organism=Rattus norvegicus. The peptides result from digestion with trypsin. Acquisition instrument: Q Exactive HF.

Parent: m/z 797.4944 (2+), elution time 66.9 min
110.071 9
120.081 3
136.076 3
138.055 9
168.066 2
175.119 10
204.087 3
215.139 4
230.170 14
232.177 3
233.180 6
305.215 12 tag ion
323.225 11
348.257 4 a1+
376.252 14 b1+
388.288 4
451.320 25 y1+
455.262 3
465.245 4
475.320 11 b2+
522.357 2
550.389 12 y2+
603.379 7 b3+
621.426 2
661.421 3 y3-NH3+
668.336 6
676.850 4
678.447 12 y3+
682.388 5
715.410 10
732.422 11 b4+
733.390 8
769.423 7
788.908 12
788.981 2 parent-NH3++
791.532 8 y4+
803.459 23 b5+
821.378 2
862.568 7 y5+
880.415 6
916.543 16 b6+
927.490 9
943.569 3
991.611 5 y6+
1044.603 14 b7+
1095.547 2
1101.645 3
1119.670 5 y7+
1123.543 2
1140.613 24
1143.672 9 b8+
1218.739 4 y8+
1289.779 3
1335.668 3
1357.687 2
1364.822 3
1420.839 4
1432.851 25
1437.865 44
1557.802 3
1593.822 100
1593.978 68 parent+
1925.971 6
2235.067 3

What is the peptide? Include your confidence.
[+304.2071]-AVQEAIQVK[+304.2071] (99%)

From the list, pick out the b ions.
b1, b2, b3, b4, b5, b6, b7 and b8.

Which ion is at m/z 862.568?
Peak at m/z 862.568, assigned y5+: the last 5 residues (AIQVK), charge 1+.

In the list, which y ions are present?
y1, y2, y3, y4, y5, y6, y7 and y8.